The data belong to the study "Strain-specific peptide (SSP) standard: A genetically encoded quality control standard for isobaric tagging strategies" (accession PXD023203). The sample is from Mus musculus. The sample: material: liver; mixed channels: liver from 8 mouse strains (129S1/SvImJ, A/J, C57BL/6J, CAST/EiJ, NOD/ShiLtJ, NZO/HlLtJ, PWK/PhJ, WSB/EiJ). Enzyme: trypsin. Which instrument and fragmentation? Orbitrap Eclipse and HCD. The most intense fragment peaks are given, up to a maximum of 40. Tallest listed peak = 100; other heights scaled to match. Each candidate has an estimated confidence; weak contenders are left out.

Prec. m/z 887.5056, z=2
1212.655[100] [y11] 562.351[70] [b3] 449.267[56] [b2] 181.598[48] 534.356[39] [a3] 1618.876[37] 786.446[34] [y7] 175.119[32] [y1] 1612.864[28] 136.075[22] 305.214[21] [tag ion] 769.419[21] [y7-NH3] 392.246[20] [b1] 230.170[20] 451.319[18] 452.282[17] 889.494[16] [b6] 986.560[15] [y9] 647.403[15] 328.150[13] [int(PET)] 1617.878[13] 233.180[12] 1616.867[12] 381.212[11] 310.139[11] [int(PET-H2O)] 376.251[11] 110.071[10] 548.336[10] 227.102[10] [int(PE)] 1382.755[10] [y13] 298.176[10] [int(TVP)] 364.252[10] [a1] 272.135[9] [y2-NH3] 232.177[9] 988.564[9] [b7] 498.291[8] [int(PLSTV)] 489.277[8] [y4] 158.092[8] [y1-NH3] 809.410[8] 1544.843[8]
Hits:
1. (+304.21)-SGIPETVPLSTVNR, confident
Monoisotopic mass: 1772.9957 Da | Error: +0.5 ppm | Share of listed intensity explained: 63% | Bond coverage: 8 of 13 | Measured neutral mass: 1772.997 Da | Cleavage: one end was not made by the enzyme | Order taken from the database: P4-E5, P8-S10, T11-N13